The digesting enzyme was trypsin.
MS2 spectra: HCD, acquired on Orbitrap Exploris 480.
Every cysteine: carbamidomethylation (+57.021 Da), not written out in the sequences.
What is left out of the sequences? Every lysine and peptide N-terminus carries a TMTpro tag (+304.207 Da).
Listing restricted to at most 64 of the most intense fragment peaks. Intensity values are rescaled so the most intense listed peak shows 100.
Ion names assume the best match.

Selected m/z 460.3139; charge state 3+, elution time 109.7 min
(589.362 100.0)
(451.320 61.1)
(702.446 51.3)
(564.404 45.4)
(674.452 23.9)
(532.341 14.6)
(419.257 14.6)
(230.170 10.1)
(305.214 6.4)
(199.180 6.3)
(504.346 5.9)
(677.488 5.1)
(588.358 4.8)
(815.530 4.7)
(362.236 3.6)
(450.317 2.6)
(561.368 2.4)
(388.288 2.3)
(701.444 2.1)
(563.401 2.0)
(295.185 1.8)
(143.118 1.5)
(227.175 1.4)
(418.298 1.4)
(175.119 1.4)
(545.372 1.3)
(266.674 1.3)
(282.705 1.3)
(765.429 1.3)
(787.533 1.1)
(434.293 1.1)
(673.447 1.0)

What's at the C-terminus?
Lysine, symbol K.

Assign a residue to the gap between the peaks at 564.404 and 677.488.
Gap 113.084: leucine or isoleucine (L/I), residue mass 113.084.

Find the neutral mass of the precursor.
Taking the proton mass 1.00728 off the m/z and then multiplying by 3 gives 1377.920 Da.

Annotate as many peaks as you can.
- b4, 589.362
- y1, 451.320
- b5, 702.446
- y2, 564.404
- a5, 674.452
- b3, 532.341
- b2, 419.257
- whole tag, 305.214
- int LI-28, 199.180
- a3, 504.346
- y3, 677.488
- b6, 815.530
- b1, 362.236
- a4, 561.368
- int LI, 227.175
- y2^2, 282.705
- a6, 787.533
- y1-17, 434.293

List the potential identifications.
GGLGLILK (99%)

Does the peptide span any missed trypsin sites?
There are none.

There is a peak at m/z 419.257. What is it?
What appears at m/z 419.257 is b2, namely the first 2 residues (GG), charge 1+.

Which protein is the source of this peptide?
26S proteasome non-ATPase regulatory subunit 10 (PSMD10, O75832), residues 214 to 221.

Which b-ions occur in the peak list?
b1, b2, b3, b4, b5 and b6.